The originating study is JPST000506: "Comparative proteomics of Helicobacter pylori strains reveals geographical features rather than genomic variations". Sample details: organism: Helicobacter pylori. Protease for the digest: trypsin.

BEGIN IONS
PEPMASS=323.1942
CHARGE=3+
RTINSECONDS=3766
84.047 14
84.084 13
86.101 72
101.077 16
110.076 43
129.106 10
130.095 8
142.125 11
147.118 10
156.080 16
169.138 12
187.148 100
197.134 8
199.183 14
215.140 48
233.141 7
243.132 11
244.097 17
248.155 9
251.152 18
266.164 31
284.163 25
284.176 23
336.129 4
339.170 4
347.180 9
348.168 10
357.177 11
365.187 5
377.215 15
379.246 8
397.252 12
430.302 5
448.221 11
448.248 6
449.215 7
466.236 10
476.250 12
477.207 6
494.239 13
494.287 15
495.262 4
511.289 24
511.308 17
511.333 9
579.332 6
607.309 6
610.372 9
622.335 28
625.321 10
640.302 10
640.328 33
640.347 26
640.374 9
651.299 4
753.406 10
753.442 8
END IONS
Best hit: TILENLHK (99%)
PTMs: none; Calculated mass: 966.5498 Da; Precursor error: +11.3 ppm
Marked peaks: immonium E-H2O at 84.047; immonium K-NH3 at 84.084; y1-H2O at 129.106; y1 at 147.118; a2 at 187.148; b2-H2O at 197.134; b2 at 215.140; y2-H2O at 266.164; y2 at 284.176; internal LEN-H2O at 339.170; internal LEN at 357.177; y6²⁺ at 377.215; y3-H2O at 379.246; y3 at 397.252; internal ENLH at 494.239; y4-NH3 at 494.287; y4 at 511.289; y5-H2O at 622.335; y5 at 640.347; y6 at 753.442